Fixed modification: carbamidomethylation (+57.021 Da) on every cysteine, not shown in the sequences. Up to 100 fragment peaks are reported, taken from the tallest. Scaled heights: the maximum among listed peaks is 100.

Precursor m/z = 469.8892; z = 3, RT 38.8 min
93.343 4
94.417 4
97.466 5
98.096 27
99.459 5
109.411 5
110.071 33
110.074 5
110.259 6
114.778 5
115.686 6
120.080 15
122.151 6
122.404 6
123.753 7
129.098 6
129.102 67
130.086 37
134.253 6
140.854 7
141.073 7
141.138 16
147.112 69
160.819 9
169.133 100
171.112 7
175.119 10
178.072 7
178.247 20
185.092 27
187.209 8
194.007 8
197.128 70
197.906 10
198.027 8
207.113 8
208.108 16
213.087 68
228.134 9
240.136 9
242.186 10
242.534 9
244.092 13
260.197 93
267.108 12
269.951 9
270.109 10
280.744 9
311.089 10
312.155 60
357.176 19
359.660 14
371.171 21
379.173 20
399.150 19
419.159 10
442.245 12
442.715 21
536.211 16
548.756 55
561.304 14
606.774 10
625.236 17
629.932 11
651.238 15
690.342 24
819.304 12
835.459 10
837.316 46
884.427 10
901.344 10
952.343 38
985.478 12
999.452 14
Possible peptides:
1) (+26)-VADPDGHEWDLK (high)
Mods: an acetaldehyde adduct on the N-terminus
Calculated mass: 1406.6466 Da
Intensity explained: 61%
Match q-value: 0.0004
Neutral mass: 1406.646 Da
Order taken from the database: V1-A2, G6-H7, W9-D10
Assigned peaks:
147.112 y1
260.197 y2
561.304 y4
690.342 y5
884.427 y7
442.715 y7²⁺
999.452 y8
548.756 y9²⁺
197.128 b2
312.155 b3
359.660 b7²⁺
129.102 y1-H2O
130.086 y1-NH3
242.186 y2-H2O
98.096 a1
169.133 a2
185.092 int. DP-CO
213.087 int. DP
267.108 int. HE
270.109 int. PDG
399.150 int. ADPD
536.211 int. PDGHE
110.071 immonium H

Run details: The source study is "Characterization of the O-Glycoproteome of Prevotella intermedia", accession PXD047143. The origin of the sample is Prevotella intermedia ATCC 25611 = DSM 20706. Conditions of this sample: strain: ATCC 25611. Peptides were generated by digestion with trypsin. MS used: Orbitrap Fusion Lumos.